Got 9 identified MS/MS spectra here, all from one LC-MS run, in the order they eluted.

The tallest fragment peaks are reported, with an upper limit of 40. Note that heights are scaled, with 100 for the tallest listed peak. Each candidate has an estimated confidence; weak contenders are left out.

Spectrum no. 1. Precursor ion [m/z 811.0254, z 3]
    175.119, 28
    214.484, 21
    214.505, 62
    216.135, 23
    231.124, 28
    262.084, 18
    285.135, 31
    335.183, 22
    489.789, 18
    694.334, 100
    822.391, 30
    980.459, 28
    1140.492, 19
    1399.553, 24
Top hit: SKHFAVTC[Carbamidomethyl]TGSDC[Carbamidomethyl]GTQGSSC[Carbamidomethyl]KR 0.90
Peaks accounted for: 175.12 y1; 694.33 y6; 822.39 y7; 980.46 y9; 1140.49 y10; 216.14 b2; 335.18 b3-H2O; 262.08 internal-TC[Carbamidomethyl]; 285.14 internal-HF

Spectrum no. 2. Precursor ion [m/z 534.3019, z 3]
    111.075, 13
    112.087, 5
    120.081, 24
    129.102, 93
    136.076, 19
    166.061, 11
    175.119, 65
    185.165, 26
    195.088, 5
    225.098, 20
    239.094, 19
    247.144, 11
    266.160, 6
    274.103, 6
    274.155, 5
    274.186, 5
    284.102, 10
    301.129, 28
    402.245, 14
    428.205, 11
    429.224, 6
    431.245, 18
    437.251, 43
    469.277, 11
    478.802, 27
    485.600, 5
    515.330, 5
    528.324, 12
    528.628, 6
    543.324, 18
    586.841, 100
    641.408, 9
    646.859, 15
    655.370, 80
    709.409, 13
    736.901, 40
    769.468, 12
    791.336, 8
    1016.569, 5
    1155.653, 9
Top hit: KYHSEGIQLTIRR 0.99
Peaks accounted for: 175.12 y1; 478.80 y8^2+; 543.32 y9^2+; 586.84 y10^2+; 655.37 y11^2+; 437.25 y11^3+; 736.90 y12^2+; 429.22 b3; 528.32 y4-NH3; 641.41 y5-NH3; 769.47 y6-NH3; 1155.65 y10-NH3; 646.86 y11-NH3^2+; 274.16 b2-H2O; 528.63 prec-NH3^3+; 225.10 internal-HS; 274.10 internal-SEG; 301.13 internal-YH; 112.09 imm(R-NH3); 136.08 imm(Y)

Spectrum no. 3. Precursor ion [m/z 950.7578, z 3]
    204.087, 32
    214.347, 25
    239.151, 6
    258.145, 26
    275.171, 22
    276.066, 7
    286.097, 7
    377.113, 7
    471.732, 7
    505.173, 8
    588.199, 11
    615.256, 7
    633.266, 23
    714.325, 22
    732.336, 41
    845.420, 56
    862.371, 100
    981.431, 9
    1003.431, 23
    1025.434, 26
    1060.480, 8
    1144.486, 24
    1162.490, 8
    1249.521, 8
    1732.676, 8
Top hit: AGTC[Carbamidomethyl]DKVIPLGGQC[Carbamidomethyl]GSSHYPNTC[Carbamidomethyl]DQK 0.90
Peaks accounted for: 275.17 y2; 862.37 y7; 1025.43 y8; 1162.49 y9; 1249.52 y10; 1003.43 y18^2+; 505.17 b5; 633.27 b6; 732.34 b7; 845.42 b8; 471.73 b9^2+; 258.15 y2-NH3; 1144.49 y9-H2O; 615.26 b6-H2O; 714.33 b7-H2O; 276.07 internal-C[Carbamidomethyl]D; 377.11 internal-TC[Carbamidomethyl]D

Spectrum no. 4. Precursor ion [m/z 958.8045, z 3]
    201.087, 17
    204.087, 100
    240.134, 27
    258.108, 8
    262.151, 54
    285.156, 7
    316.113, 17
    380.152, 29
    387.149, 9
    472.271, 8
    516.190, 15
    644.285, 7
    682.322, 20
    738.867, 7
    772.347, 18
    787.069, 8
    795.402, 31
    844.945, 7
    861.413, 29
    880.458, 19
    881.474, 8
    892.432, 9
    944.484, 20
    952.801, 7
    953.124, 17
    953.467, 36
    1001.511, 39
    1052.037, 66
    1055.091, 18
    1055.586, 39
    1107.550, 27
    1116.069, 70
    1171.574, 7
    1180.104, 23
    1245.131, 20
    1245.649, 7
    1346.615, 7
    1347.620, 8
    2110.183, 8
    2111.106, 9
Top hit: AEGEEKQTNQAVLISMQRPGSQTESR 0.99
Peaks accounted for: 262.15 y2; 861.41 y8; 682.32 y12^2+; 738.87 y13^2+; 795.40 y14^2+; 844.95 y15^2+; 880.46 y16^2+; 944.48 y17^2+; 1001.51 y18^2+; 1052.04 y19^2+; 1116.07 y20^2+; 1180.10 y21^2+; 201.09 b2; 258.11 b3; 387.15 b4; 516.19 b5; 644.29 b6; 772.35 b7; 1346.62 y12-NH3; 1107.55 y20-NH3^2+; 952.80 prec-H2O^3+; 953.12 prec-NH3^3+; 316.11 internal-EGE; 1347.62 y12-NH3 isotope

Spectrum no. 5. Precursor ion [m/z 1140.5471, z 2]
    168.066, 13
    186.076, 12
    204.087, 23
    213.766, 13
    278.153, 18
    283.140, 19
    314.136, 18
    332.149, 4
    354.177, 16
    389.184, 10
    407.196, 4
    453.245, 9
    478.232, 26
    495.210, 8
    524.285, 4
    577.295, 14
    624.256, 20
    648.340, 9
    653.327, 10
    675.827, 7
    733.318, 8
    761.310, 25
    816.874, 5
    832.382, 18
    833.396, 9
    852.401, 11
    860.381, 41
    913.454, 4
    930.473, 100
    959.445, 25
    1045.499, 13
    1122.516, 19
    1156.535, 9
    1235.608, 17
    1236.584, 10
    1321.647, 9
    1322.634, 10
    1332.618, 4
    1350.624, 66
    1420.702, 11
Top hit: HGHYEHVVYIDPGQAVAEMK 0.99
Peaks accounted for: 278.15 y2; 407.20 y3; 478.23 y4; 577.30 y5; 648.34 y6; 930.47 y9; 1045.50 y10; 1321.65 y12; 1420.70 y13; 332.15 b3; 495.21 b4; 624.26 b5; 761.31 b6; 860.38 b7; 959.45 b8; 1122.52 b9; 1235.61 b10; 1350.62 b11; 816.87 b14^2+; 852.40 b15^2+; 389.18 y3-H2O; 913.45 y9-NH3; 314.14 b3-H2O; 1332.62 b11-H2O; 733.32 a6; 832.38 a7; 1322.63 a11; 283.14 internal-PGQ; 354.18 internal-PGQA; 453.25 internal-PGQAV; 524.29 internal-PGQAVA

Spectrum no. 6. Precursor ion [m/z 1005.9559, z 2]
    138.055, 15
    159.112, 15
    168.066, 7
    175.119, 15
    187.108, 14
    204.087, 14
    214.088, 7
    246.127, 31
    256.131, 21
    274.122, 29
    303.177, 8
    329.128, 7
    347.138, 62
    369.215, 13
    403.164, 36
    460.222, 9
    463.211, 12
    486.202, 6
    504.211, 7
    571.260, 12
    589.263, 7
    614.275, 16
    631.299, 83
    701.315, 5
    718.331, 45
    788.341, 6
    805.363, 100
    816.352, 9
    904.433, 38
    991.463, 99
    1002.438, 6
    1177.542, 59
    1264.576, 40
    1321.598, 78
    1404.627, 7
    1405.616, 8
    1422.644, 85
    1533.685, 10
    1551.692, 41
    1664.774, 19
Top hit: SVC[Carbamidomethyl]LETGSWSVSSPAC[Carbamidomethyl]QR 0.99
Peaks accounted for: 175.12 y1; 303.18 y2; 463.21 y3; 631.30 y5; 718.33 y6; 805.36 y7; 904.43 y8; 991.46 y9; 1177.54 y10; 1264.58 y11; 1321.60 y12; 1422.64 y13; 1551.69 y14; 1664.77 y15; 187.11 b2; 347.14 b3; 460.22 b4; 589.26 b5; 614.28 y5-NH3; 788.34 y7-NH3; 1404.63 y13-H2O; 1405.62 y13-NH3; 1533.69 y14-H2O; 329.13 b3-H2O; 571.26 b5-H2O; 816.35 b8-H2O; 1002.44 b9-H2O; 159.11 a2; 246.13 internal-C[Carbamidomethyl]L-CO; 256.13 internal-SPA; 274.12 internal-C[Carbamidomethyl]L; 403.16 internal-C[Carbamidomethyl]LE; 504.21 internal-C[Carbamidomethyl]LET

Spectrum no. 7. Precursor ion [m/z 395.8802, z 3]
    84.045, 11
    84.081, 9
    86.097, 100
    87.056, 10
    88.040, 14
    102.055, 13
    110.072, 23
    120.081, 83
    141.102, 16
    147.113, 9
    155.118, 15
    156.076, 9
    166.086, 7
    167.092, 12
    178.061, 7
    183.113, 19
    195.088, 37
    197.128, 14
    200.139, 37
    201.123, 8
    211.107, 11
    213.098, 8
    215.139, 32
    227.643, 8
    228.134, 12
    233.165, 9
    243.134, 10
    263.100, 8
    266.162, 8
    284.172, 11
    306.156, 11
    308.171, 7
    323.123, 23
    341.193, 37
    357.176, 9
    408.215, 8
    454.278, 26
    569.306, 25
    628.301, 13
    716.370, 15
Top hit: NLELFDIGHK 0.99
Peaks accounted for: 147.11 y1; 284.17 y2; 341.19 y3; 454.28 y4; 227.64 y4^2+; 569.31 y5; 716.37 y6; 228.13 b2; 357.18 b3; 266.16 y2-H2O; 211.11 b2-NH3; 87.06 a1; 200.14 a2; 167.09 internal-GH-CO; 195.09 internal-GH; 215.14 internal-LE-CO; 243.13 internal-LE; 263.10 internal-FD; 308.17 internal-IGH; 84.05 imm(E-H2O); 84.08 imm(K-NH3); 86.10 imm(L/I); 88.04 imm(D); 102.06 imm(E); 110.07 imm(H); 120.08 imm(F)

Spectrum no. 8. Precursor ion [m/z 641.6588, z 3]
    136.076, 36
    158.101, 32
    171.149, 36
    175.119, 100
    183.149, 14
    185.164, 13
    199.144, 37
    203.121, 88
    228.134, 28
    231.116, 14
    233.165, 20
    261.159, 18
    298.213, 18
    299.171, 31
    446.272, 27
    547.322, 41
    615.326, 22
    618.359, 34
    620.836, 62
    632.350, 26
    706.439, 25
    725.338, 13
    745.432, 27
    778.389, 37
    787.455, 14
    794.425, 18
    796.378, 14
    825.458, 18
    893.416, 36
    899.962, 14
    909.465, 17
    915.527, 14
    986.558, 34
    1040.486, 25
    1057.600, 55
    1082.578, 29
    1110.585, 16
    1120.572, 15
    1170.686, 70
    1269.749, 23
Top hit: VVVLGAGDTAFDC[Carbamidomethyl]ATSALR 0.99
Peaks accounted for: 175.12 y1; 446.27 y4; 547.32 y5; 618.36 y6; 778.39 y7; 893.42 y8; 1040.49 y9; 199.14 b2; 298.21 b3; 171.15 a2; 299.17 internal-LGAG

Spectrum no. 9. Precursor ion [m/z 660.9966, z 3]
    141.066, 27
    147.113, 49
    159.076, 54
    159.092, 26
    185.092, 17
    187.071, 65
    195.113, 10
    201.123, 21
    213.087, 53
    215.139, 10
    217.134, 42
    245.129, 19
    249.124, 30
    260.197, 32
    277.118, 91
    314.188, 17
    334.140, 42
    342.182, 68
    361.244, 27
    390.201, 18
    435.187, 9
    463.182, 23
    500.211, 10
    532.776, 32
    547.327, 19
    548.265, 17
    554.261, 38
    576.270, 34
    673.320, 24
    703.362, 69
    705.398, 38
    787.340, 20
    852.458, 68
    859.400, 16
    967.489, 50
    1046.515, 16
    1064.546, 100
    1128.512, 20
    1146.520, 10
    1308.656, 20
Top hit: GEFELPPFPDFGTWTIK 0.99
Peaks accounted for: 147.11 y1; 260.20 y2; 361.24 y3; 547.33 y4; 705.40 y6; 852.46 y7; 967.49 y8; 1064.55 y9; 532.78 y9^2+; 1308.66 y11; 703.36 y12^2+; 187.07 b2; 334.14 b3; 463.18 b4; 576.27 b5; 673.32 b6; 159.08 a2; 435.19 a4; 185.09 internal-PD-CO; 195.11 internal-PP; 213.09 internal-PD; 215.14 internal-TI; 217.13 internal-PF-CO; 245.13 internal-PF; 249.12 internal-EF-CO; 277.12 internal-EF; 342.18 internal-PPF; 390.20 internal-FEL; 554.26 internal-PPFPD; 159.09 imm(W)

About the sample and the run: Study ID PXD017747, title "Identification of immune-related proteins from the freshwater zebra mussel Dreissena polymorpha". The specimen is from Dreissena polymorpha. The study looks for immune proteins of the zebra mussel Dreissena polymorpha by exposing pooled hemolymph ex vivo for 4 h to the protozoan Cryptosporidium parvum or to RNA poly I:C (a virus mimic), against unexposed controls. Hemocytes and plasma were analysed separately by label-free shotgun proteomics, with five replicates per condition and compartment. The peptides come from proteins digested with trypsin. These spectra were measured on Q Exactive HF.